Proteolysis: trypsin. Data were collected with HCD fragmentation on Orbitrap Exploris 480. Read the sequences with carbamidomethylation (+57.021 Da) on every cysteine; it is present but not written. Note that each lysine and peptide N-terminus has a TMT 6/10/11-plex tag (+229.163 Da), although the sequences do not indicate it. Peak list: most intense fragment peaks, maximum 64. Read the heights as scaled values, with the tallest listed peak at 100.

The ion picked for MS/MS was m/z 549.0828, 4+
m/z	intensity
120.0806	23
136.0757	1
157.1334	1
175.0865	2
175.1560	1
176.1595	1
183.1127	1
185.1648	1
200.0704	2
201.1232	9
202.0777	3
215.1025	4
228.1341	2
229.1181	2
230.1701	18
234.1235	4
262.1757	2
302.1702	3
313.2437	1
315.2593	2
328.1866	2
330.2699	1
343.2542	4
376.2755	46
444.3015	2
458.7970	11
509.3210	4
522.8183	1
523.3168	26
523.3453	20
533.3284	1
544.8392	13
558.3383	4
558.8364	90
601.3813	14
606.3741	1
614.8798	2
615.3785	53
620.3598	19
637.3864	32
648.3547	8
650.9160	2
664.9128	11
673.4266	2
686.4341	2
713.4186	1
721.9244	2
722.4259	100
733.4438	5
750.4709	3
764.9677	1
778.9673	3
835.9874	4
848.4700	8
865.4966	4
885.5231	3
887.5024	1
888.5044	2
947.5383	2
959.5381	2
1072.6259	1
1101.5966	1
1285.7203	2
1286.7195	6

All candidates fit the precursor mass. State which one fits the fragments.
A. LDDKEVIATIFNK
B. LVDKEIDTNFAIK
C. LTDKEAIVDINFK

C
Match counts for b and y ions: 6 for A, 2 for B and 16 for C.

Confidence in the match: confident
Assigned peaks: 120.0806: Imm-F, 201.1232: DI-CO internal, 215.1025: VD internal, 228.1341: IN internal, 229.1181: DI internal, 230.1701: cleaved tag, 262.1757: y2^2, 315.2593: a1, 328.1866: IVD internal, 343.2542: b1, 376.2755: y1, 444.3015: b2, 458.7970: b4^2, 523.3168: b5^2, 523.3453: y2, 558.8364: b6^2, 606.3741: b7-H2O^2, 615.3785: b7^2, 620.3598: y3-NH3, 637.3864: y3, 664.9128: b8^2, 713.4186: b9-H2O^2, 722.4259: b9^2, 733.4438: y4-NH3, 750.4709: y4, 778.9673: b10^2, 835.9874: b11^2, 848.4700: y5-NH3, 865.4966: y5, 947.5383: y6-NH3